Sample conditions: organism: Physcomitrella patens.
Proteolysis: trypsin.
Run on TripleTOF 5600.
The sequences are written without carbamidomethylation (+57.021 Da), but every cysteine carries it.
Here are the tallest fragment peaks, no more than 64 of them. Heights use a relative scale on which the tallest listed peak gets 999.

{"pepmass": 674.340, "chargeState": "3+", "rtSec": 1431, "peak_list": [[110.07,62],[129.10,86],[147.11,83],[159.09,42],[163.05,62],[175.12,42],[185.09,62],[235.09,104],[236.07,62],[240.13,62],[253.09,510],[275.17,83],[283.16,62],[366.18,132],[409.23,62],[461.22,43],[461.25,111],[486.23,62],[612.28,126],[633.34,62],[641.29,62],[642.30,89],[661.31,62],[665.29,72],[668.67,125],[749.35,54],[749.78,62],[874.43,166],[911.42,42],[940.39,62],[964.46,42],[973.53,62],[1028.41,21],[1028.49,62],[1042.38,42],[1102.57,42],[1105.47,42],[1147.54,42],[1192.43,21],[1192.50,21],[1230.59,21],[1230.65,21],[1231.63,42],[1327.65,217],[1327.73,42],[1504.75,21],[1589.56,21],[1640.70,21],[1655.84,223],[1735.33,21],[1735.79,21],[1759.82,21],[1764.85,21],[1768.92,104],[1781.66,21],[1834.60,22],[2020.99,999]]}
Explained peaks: [(110.07, "immonium H"), (159.09, "immonium W"), (253.09, "b2"), (275.17, "y3"), (366.18, "b3"), (461.25, "y4"), (668.67, "precursor-NH3^3"), (874.43, "y8"), (973.53, "y9"), (1102.57, "y10"), (1230.59, "y12"), (1327.65, "y13"), (1655.84, "y16"), (1768.92, "y17")]
Putative peptide: DHIAEKPGAEVANEVWGAK, 99%
Mods: none; Chemical formula: C89H137N25O29; Calculated mass: 2020.0014 Da; Matched intensity: 38%; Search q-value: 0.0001; Precursor neutral mass: 2019.998 Da